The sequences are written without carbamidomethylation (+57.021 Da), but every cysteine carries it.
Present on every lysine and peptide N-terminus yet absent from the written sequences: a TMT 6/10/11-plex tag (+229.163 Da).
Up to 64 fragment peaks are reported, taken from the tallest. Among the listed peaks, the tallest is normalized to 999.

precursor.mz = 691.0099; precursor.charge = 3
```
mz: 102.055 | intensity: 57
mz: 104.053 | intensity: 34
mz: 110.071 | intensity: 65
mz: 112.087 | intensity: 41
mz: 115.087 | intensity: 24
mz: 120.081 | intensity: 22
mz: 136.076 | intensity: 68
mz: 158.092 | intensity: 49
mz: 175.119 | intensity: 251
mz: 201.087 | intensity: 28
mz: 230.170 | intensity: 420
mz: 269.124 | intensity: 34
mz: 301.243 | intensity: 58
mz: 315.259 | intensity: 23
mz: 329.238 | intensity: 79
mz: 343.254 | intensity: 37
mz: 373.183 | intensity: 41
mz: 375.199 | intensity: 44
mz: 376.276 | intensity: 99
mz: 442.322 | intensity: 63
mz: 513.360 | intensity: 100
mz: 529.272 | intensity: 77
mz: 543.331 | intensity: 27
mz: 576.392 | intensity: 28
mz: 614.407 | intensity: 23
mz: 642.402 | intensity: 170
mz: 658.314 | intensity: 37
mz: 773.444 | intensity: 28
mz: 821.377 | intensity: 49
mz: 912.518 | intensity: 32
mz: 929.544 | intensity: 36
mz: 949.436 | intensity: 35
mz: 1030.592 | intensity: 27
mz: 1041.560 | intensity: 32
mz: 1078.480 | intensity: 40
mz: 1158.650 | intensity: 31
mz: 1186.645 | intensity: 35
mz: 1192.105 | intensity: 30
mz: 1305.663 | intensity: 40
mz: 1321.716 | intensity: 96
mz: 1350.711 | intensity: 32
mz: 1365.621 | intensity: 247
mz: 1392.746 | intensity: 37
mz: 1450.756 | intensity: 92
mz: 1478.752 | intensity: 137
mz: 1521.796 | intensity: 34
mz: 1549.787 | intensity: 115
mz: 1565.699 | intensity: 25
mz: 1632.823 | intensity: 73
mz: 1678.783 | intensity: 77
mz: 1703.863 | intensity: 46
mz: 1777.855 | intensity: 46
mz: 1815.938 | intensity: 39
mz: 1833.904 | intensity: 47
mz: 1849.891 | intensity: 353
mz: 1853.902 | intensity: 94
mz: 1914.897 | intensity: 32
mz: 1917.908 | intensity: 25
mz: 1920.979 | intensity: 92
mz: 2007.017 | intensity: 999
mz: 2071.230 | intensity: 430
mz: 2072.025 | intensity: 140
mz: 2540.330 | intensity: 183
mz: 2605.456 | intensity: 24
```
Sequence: VLAEMREQYEAM(ox)AER
Match confidence: confident, 99%
Modifications: oxidation on M12; Formula: C84[13C]4H144N23[15N]O29S2; Theoretical neutral mass: 2070.0077 Da; Precursor error: +0.1 ppm; Bond coverage: 11 of 14; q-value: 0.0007; Protein match: Keratin, type I cytoskeletal 13 (KRT13, P13646); Residues: 273-287; Organism: Homo sapiens; Precursor neutral mass: 2070.008 Da
Fragment annotation: {"tag ion": 230.17, "y1": 175.12, "y11-CH4SO": 1365.62, "b4": 642.40, "b10": 1478.75, "b11": 1549.79, "b3": 513.36, "a10": 1450.76, "b1": 329.24, "y5-CH4SO": 529.27, "y14-CH4SO": 1678.78, "b12-CH4SO": 1632.82, "Imm-Y": 136.08, "b2": 442.32, "a1": 301.24, "Imm-E": 102.06, "y7-CH4SO": 821.38, "y1-NH3": 158.09, "b13-CH4SO": 1703.86, "y3": 375.20, "Imm-R-NH3": 112.09, "y9-CH4SO": 1078.48, "y6-CH4SO": 658.31, "b6": 929.54, "b8": 1186.65, "y8-CH4SO": 949.44, "a11": 1521.80, "Imm-M": 104.05, "b7-NH3": 1041.56, "b6-NH3": 912.52, "a8": 1158.65, "b5": 773.44, "y13-CH4SO": 1565.70, "a4": 614.41}

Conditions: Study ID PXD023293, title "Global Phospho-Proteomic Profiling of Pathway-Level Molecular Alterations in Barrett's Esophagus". organism=Homo sapiens. Sample conditions: material: esophageal biopsy; multiplexed: Barrett's esophagus, paired adjacent normal and non-Barrett's control biopsies. Digestion of the proteins employed trypsin. MS instrument: Q Exactive HF-X. Peaks come from MaxQuant's processed lists, in which most multiply charged fragments are given as 1+.